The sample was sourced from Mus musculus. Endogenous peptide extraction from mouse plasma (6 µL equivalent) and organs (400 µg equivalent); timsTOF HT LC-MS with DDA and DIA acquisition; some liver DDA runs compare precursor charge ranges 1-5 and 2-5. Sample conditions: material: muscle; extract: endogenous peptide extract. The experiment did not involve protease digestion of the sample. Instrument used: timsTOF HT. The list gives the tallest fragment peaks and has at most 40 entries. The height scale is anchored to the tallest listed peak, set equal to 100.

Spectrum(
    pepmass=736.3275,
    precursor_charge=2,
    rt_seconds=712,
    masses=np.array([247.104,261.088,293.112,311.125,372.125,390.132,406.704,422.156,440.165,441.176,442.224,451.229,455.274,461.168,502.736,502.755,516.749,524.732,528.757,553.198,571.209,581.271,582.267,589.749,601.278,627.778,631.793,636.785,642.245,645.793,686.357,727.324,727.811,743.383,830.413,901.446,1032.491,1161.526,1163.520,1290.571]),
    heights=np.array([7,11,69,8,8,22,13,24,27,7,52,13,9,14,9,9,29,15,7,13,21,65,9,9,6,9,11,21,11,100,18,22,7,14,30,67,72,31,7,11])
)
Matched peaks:
b14^2	645.793
b12	1032.491
y2-H2O	293.112
b11	901.446
b13^2	581.271
b11-H2O^2	442.224
b13	1161.526
b10	830.413
b12^2	516.749
y3	440.165
y3-H2O	422.156
parent-H2O^2	727.324
internal-MEE	390.132
b14-H2O^2	636.785
y4	571.209
b8	686.357
b9	743.383
internal-AMEE	461.168
y4-H2O	553.198
b11^2	451.229
b10-H2O^2	406.704
b14	1290.571
y5	642.245
b5	455.274
y2	311.125
internal-MEE-H2O	372.125
parent-NH3^2	727.811
Potential peptides:
* IRAGGSGSGSAMEEY 99%
Intensity explained: 87%; Cleavages seen: 8 of 14; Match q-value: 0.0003; Protein: Seminal vesicle secretory protein 5 (Svs5, P30933); Location: 42-56; Organism: Mus musculus; Order taken from the database: I1-G5, S6-S8